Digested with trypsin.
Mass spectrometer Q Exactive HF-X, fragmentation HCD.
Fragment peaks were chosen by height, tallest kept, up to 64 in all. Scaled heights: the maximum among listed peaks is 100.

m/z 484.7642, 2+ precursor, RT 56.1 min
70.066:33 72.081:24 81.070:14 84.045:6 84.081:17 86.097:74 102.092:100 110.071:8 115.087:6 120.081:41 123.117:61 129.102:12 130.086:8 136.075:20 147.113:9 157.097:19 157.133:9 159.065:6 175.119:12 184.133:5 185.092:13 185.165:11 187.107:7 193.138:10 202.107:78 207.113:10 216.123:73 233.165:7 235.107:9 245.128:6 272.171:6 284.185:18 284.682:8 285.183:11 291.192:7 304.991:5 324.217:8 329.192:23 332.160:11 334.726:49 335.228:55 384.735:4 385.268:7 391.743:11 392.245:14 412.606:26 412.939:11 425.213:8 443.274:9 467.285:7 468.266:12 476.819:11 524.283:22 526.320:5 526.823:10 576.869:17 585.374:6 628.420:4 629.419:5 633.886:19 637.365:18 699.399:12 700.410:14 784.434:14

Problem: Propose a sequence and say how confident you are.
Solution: SPFIVSYR - very strong

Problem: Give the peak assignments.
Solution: imm. P at 70.07 | imm. V at 72.08 | imm. L/I at 86.10 | imm. F at 120.08 | imm. Y at 136.08 | a2 at 157.10 | y1 at 175.12 | b2 at 185.09 | b3 at 332.16 | y3 at 425.21 | y4 at 524.28 | y5 at 637.37 | y6 at 784.43